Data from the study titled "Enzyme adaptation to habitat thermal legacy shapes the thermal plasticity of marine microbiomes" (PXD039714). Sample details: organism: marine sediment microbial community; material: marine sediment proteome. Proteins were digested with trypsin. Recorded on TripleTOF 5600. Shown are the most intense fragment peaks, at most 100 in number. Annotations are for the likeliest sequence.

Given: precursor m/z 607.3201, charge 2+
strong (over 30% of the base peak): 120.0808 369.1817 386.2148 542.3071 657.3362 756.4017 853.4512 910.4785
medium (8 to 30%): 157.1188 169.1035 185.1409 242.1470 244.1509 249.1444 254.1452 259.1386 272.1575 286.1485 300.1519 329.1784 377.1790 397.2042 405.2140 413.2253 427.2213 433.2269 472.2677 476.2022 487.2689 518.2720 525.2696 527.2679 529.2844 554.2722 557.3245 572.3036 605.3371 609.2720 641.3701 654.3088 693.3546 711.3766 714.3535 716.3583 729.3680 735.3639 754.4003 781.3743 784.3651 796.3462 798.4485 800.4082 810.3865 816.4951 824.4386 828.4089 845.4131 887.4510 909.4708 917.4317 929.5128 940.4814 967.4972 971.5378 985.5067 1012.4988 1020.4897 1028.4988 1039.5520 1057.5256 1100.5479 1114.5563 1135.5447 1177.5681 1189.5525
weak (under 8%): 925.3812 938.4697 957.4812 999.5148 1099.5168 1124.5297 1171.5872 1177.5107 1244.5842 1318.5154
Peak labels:
y3 +PNR 386.2148
y5 +GV 542.3071
y6 +D 657.3362
y7 +V 756.4017
y8 +P 853.4512
y9 +G 910.4785
y10 +F 1057.5256
y10(2+) 529.2844
y11 +G 1114.5563
b8 729.3680
b9 +V 828.4089
y3-NH3 369.1817
y5-NH3 525.2696
y10-H2O 1039.5520
immonium F 120.0808
Best hit: VGFGPVDGVPNR (confidence 99%)
PTMs: none; Chemical formula: C54H84N16O16; Precursor mass error: +0.4 ppm; Bonds covered: 9 of 11